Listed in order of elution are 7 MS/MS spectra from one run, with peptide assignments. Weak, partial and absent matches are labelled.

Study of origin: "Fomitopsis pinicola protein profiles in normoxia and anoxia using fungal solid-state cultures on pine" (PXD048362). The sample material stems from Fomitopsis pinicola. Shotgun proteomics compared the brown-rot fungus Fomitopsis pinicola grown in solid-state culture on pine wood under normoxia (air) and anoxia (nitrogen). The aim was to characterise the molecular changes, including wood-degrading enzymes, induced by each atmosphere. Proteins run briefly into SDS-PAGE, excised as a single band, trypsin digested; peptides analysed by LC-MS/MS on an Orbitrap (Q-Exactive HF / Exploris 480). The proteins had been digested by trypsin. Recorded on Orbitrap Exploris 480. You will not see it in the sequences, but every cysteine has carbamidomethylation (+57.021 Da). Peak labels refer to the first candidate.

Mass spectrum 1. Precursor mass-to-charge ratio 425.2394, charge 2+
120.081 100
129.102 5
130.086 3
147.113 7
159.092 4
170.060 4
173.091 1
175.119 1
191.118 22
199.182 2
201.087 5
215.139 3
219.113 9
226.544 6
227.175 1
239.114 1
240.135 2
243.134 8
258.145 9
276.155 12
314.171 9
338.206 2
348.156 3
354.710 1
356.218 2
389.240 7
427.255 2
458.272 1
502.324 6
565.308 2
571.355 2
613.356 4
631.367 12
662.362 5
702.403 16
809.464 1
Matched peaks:
147.11,y1
276.16,y2
389.24,y3
502.32,y4
631.37,y5
702.40,y6
219.11,b2
348.16,b3
129.10,y1-H2O
130.09,y1-NH3
258.15,y2-H2O
613.36,y5-H2O
191.12,a2
173.09,int AE-CO
199.18,int LI-CO
201.09,int AE
215.14,int EL-CO
227.18,int LI
243.13,int EL
314.17,int AEL
338.21,int ELI-H2O
356.22,int ELI
427.26,int AELI
120.08,F immonium
Best hit: FAELIEK [high, 95%]

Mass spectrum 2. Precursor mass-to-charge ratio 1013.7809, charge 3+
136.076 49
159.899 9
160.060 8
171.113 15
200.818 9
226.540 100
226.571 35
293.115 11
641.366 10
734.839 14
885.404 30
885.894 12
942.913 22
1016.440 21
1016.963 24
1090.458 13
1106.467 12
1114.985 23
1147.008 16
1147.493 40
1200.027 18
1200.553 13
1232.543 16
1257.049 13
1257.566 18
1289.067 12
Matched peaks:
734.84,y13 2+
885.40,y16 2+
942.91,y17 2+
1016.44,y18 2+
1147.01,y20 2+
1289.07,y23 2+
171.11,b2
1114.99,y20-CH4SO 2+
136.08,Y immonium
Best hit: VAYENGINM[Oxidation]FDTAEGYSEGESEREIGR [high, 90%]

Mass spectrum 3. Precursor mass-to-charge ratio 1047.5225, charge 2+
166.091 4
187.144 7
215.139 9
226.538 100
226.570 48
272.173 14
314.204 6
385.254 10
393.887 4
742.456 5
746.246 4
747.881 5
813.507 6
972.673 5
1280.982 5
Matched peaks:
272.17,y2
385.25,y3
742.46,y6
813.51,y7
215.14,b2
314.20,b3
187.14,a2
Best hit: TIVAAGGM[Oxidation]ESM[Oxidation]SNAPFLLPR [high, 90%]

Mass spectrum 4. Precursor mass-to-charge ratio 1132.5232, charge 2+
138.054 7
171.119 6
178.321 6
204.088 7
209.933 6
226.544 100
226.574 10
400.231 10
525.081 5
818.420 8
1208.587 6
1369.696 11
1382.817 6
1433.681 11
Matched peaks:
400.23,y3
818.42,y7
1208.59,y10
1433.68,y12
1369.70,y12-CH4SO
Best hit: GTEAGTEANPQGFWGM[Oxidation]LTPQR [low, 60%]; or none of these [low, 40%]

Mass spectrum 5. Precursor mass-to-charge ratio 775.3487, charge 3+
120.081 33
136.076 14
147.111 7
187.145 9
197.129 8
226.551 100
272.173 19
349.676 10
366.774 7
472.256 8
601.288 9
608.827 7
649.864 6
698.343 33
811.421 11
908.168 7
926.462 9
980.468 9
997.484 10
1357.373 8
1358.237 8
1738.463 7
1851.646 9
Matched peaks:
272.17,y2
472.26,y4
601.29,y5
698.34,y6
349.68,y6 2+
811.42,y7
926.46,y8
997.48,y9
980.47,y9-NH3
120.08,F immonium
136.08,Y immonium
Best hit: QSESQNYDDFLADLPEAEPR [high, 90%]

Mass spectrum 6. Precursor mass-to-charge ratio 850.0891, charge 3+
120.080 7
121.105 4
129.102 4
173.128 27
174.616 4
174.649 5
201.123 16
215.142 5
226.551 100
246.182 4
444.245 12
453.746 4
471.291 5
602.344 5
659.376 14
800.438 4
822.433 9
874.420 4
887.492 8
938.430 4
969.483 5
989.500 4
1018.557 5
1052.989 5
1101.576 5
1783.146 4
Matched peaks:
246.18,y2
602.34,y6
659.38,y7
822.43,y8
969.48,y9
201.12,b2
129.10,y1-H2O
1018.56,y10-CH4SO
874.42,b9-H2O
173.13,a2
120.08,F immonium
Best hit: TVASGFDTIIDSGTTLM[Oxidation]YGPTSAVK [high, 90%]

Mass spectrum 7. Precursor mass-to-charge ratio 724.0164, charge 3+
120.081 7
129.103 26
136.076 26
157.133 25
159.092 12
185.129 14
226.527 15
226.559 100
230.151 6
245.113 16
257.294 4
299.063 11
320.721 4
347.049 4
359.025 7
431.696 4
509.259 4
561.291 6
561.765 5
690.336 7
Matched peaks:
245.11,y2
561.29,y5
690.34,y6
185.13,b2
157.13,a2
136.08,Y immonium
159.09,W immonium
Best hit: AIIDYAQEYWNIESTKPE [low, 60%]; or none of these [low, 40%]